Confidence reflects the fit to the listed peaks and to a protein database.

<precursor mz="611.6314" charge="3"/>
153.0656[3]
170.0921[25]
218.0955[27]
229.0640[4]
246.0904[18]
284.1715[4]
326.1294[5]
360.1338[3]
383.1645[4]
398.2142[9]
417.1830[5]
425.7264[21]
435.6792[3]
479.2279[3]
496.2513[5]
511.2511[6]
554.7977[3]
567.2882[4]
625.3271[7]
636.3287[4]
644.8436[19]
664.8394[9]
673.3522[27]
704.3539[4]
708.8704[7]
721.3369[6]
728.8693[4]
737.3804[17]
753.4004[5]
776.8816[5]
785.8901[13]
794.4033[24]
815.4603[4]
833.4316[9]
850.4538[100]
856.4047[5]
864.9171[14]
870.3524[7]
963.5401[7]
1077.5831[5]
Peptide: NMNGAGPNNLPQNINHK
Probability: 0.99
Close rivals: none
Elemental formula: C75H121N27O25S | Calculated mass: 1831.8748 Da | Precursor error: -1.3 ppm | Explained intensity: 77% | Backbone bonds with an ion: 11 of 16 | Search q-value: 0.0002 | Residues whose order the peaks leave open: N1-M2, P7-N8, Q12-I14, H16-K17
Peak assignments: a2 (218.10); b2-NH3 (229.06); b2 (246.09); y2 (284.17); b3 (360.13); int(GPNN) (383.16); y3 (398.21); y7++ (425.73); int(PQNIN) (567.29); y11-NH3++ (636.33); y11++ (644.84); y12-NH3++ (664.84); y12++ (673.35); y13++ (708.87); y14-NH3++ (728.87); y14++ (737.38); y6 (753.40); y15-NH3++ (785.89); y15++ (794.40); y7-NH3 (833.43); y7 (850.45); b9 (870.35); y8 (963.54); y9 (1077.58)

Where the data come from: Taxonomy: Paramecium triaurelia. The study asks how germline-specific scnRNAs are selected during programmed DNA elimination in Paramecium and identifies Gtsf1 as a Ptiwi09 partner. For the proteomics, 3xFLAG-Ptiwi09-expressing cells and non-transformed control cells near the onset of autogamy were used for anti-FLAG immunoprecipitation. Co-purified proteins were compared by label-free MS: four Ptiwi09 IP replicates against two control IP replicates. Cleavage enzyme: trypsin. Note that the instrument was LTQ Orbitrap Elite.